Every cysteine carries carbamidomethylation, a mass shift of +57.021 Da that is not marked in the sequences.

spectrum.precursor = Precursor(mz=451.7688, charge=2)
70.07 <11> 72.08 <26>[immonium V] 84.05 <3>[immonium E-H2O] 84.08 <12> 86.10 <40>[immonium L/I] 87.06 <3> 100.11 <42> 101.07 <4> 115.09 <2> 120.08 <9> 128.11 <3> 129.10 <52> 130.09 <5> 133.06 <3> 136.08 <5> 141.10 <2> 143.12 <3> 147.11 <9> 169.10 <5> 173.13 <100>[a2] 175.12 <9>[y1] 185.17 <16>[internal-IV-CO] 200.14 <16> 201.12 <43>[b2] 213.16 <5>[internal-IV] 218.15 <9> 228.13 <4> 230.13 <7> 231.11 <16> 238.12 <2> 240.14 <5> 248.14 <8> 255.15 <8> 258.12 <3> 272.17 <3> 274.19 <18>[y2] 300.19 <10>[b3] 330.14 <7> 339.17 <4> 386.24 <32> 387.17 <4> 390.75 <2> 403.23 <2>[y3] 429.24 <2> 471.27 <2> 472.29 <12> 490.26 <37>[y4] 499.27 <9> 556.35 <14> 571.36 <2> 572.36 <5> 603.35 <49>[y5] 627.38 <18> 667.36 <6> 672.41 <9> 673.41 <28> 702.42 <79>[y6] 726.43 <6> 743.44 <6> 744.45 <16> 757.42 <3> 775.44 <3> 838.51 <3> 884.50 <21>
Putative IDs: {"SIVISEVR": "99%"}
Formula: C39H71N11O13; Cleavages seen: 6 of 7; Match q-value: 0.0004; Protein: Small ribosomal subunit protein uS17 (rpsQ, A0A1M5L8M4)

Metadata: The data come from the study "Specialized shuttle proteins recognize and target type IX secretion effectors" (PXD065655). organism=Flavobacterium johnsoniae. The study asks which PorP/SprF-like shuttle proteins recognize Type B C-terminal domains (CTDs) of type IX secretion substrates in Flavobacterium johnsoniae. Strains producing sfGFP fused to various CTDs, or periplasmic sfGFP as a control, were cross-linked and anti-GFP pull-downs were analysed by label-free quantitative proteomics, with three biological replicates each injected three times. Sample details: strain: CJ1827 (streptomycin-resistant derivative of ATCC 17061); material: cell lysate; medium: Casitone Yeast Extract (CYE); extract: anti-GFP co-immunoprecipitation after DSSO cross-linking. Protease for the digest: trypsin. Acquired on Q Exactive Plus. Charge deconvolution was applied to those fragments whose charge was readable.